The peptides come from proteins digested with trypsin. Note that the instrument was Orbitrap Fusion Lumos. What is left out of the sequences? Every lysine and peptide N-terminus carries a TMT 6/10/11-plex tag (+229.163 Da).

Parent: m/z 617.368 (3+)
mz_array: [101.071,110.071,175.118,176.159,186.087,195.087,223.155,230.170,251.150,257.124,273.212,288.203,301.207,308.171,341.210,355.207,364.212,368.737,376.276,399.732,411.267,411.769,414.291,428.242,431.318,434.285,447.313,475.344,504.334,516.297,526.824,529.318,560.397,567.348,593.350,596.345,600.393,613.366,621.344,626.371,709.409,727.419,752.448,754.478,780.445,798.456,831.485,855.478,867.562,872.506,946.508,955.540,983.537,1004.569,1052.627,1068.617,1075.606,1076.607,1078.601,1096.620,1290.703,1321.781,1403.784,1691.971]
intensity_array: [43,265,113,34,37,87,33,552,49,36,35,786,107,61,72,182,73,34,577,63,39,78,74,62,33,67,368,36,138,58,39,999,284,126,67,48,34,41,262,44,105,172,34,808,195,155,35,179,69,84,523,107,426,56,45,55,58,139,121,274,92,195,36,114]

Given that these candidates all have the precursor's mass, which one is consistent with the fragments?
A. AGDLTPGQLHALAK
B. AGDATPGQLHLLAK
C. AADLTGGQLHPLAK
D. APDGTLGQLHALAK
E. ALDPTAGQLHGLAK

Option E.

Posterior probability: 0.99
Identified fragments: {"b3": 529.318, "y5": 754.478, "y1": 376.276, "tag ion": 230.170, "b8": 983.537, "y2": 447.313, "y3": 560.397, "b9": 1096.620, "imm(H)": 110.071, "y11": 1321.781, "b6-H2O": 780.445, "b7": 855.478, "b5": 727.419, "b6": 798.456, "b9-H2O": 1078.601, "b1": 301.207, "a8": 955.540, "b5-H2O": 709.409, "b11": 1290.703, "internal HG": 195.087, "b2": 414.291, "y6": 867.562, "y6++": 434.285, "internal LHG": 308.171, "internal LH": 251.150, "b4": 626.371, "imm(Q)": 101.071, "y8++": 526.824, "internal GQ": 186.087, "b12": 1403.784, "internal AGQ": 257.124, "a1": 273.212, "y4-NH3": 600.393, "internal LH-CO": 223.155}